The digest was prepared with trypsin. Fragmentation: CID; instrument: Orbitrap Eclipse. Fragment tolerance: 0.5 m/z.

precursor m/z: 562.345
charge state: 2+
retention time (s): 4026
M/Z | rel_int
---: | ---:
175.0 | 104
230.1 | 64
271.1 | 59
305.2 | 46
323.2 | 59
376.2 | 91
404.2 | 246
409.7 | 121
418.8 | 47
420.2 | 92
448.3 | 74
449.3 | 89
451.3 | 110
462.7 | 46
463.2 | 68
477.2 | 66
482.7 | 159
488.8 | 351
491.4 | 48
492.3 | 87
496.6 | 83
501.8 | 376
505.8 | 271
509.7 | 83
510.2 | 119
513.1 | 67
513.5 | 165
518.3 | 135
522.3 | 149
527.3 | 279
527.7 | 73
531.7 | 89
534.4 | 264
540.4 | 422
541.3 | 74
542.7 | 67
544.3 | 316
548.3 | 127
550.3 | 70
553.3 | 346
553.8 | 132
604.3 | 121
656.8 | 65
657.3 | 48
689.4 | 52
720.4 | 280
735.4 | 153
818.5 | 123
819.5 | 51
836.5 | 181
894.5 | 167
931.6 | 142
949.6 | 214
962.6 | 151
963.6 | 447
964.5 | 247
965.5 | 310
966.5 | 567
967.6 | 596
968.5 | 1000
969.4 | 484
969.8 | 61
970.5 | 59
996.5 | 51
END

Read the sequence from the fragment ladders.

The precursor, m/z 562.345 with charge state 2+, has neutral mass 1122.675 Da.

b series | from N-terminus | start H+ (1.007):
b1 404.2: +403.2 = V with the terminal +304.21
b3 604.3: +200.1 = maybe A + E, or L/I + S, or T + V; order not shown
b4 735.4: +131.1 = M
b5 836.5: +101.1 = T
b6 949.6: +113.1 = L/I
The last b ion falls 156.1 short of MH+ minus water, which corresponds to R

From these steps alone: (tmtpro)-V<gap 200.1>MTLR. Leu and Ile weigh the same, so both are written L.

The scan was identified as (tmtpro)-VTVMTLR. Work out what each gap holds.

200.1 = TV (calculated 200.116)
The whole peptide comes to 1122.676 Da, against 1122.675 measured.

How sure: 99%
Peak annotations: 175.0 y1 | 271.1 y2-NH3 | 376.2 a1 | 404.2 b1 | 477.2 a2 | 553.3 p-H2O^2 | 604.3 b3 | 720.4 y6 | 735.4 b4 | 818.5 b5-H2O | 836.5 b5 | 931.6 b6-H2O | 949.6 b6